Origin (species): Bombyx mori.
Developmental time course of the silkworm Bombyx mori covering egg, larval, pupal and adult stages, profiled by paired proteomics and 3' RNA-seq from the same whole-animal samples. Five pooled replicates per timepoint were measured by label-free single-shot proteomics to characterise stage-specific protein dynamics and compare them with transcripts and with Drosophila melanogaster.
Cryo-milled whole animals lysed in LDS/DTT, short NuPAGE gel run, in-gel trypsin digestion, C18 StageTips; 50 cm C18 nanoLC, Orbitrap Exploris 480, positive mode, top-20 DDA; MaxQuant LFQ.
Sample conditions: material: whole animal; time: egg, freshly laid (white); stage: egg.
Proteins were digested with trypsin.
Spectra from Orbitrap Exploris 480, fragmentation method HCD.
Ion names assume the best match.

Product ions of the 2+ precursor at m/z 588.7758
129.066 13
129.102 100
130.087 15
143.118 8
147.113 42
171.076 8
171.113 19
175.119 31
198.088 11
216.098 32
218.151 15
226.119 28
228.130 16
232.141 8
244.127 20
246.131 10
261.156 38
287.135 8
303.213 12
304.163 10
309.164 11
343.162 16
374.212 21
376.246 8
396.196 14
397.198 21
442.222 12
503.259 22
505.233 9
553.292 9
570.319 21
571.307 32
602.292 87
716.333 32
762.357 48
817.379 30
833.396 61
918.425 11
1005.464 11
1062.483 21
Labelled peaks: y1 175.12 | y4 374.21 | y5 503.26 | y7 762.36 | y8 833.40 | b2 129.07 | b3 216.10 | b3-H2O 198.09 | internal-ASQ 287.14
Sequences that fit:
#1 GASQAC[Carbamidomethyl]VEGAAR	0.99
Modified residues: carbamidomethylation on C6; Theoretical neutral mass: 1175.5353 Da; Mass error: +1.5 ppm; Matched intensity: 26%; Organism: Bombyx mori; Stretches of unproven order: G1-A2, C6-V7, G9-A11
Probable co-eluting peptide: LGSTTNPSNER/2 at m/z 588.28, with b2 171.11 | y2 304.16 | y5 602.29 | y6 716.33 | y7 817.38 | y8 918.43 | y9 1005.46 | y10 1062.48